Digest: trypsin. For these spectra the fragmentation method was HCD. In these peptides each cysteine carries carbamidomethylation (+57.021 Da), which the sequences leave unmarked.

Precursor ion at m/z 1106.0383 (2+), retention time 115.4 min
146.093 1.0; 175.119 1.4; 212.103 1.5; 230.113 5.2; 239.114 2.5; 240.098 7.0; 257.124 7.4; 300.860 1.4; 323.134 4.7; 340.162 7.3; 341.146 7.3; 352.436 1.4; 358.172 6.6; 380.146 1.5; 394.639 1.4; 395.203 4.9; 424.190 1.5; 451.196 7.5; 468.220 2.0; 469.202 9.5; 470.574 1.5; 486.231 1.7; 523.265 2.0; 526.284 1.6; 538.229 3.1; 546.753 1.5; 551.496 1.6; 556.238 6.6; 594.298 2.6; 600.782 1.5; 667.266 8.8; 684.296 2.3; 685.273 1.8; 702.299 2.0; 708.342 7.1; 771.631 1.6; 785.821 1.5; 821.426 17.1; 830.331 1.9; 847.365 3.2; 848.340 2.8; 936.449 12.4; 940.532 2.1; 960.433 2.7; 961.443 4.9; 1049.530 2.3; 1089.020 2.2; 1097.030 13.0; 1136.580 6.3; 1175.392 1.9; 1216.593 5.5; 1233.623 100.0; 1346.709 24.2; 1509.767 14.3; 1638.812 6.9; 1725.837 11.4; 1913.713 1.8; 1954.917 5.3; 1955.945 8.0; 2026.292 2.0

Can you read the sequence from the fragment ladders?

The precursor sits at m/z 1106.0383 with charge 2+, so the neutral mass is 2210.062 Da.

y series, read from the C-terminus, beginning at water plus a proton (19.018):
y1 175.119: +156.101 = R
y3 395.203: +220.084 = a gap that fits G + Y (order open)
y4 523.265: +128.062 = Q
y5 594.298: +71.033 = A
y6 708.342: +114.044 = N
y7 821.426: +113.084 = L/I
y8 936.449: +115.023 = D
y9 1049.530: +113.081 = L/I
y10 1136.580: +87.050 = S
y11 1233.623: +97.043 = P
y12 1346.709: +113.086 = L/I
y13 1509.767: +163.058 = Y
y14 1638.812: +129.045 = E
y15 1725.837: +87.025 = S
Spacing between the final y ion and MH+: 485.23 = an unread stretch

b series from the N-terminal end, starting value H+ (1.007):
b2 257.124: +256.117 = maybe Q + Q
b3 358.172: +101.048 = T
b4 486.231: +128.059 = Q
b6 702.299: +216.068 = a gap that fits D + T, or E + S (order open)

That gives {256.117}TQSEYLPSLDLNAQ{220.084}R; these steps do not settle the rest. I and L are not distinguished.

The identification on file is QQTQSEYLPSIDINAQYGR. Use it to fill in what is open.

QQ weighs 256.117, for the gap of 256.117.
YG weighs 220.085, for the gap of 220.084.
Whole peptide: calculated 2210.060 Da, measured 2210.062.

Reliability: 0.99
Peak labels:
  175.119 y1
  212.103 int(QT-H2O)
  230.113 int(QT)
  239.114 b2-H2O
  240.098 b2-NH3
  257.124 b2
  340.162 b3-H2O
  341.146 b3-NH3
  358.172 b3
  380.146 int(SEY)
  395.203 y3
  468.220 b4-H2O
  469.202 b4-NH3
  486.231 b4
  523.265 y4
  526.284 int(PSIDI)
  556.238 b5-NH3
  594.298 y5
  684.296 b6-H2O
  685.273 b6-NH3
  702.299 b6
  708.342 y6
  821.426 y7
  847.365 b7-H2O
  848.340 b7-NH3
  936.449 y8
  960.433 b8-H2O
  1049.530 y9
  1097.030 p-H2O 2+
  1136.580 y10
  1216.593 y11-NH3
  1233.623 y11
  1346.709 y12
  1509.767 y13
  1638.812 y14
  1725.837 y15